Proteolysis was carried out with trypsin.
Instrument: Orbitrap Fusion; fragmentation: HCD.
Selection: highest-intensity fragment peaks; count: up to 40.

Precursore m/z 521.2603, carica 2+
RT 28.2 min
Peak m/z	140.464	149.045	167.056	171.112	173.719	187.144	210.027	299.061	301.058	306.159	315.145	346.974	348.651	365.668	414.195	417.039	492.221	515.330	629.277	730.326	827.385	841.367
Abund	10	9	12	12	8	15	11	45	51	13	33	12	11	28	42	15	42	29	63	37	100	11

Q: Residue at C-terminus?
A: The residue is arginine (R).

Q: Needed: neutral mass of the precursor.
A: In daltons, 1040.506, from (m/z − 1.00728) × 2.

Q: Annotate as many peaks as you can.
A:
* 187.144 = a2
* 306.159 = y2
* 315.145 = y5++
* 365.668 = y6++
* 414.195 = y7++
* 492.221 = y4
* 629.277 = y5
* 730.326 = y6
* 827.385 = y7

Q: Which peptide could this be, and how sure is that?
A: LTPTHGEMR
Estimated confidence: near certain, 99%
Lower-ranked matches: n/a

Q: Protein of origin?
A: ATP-binding cassette sub-family F member 1 (ABCF1, Q8NE71), residues 675 to 683.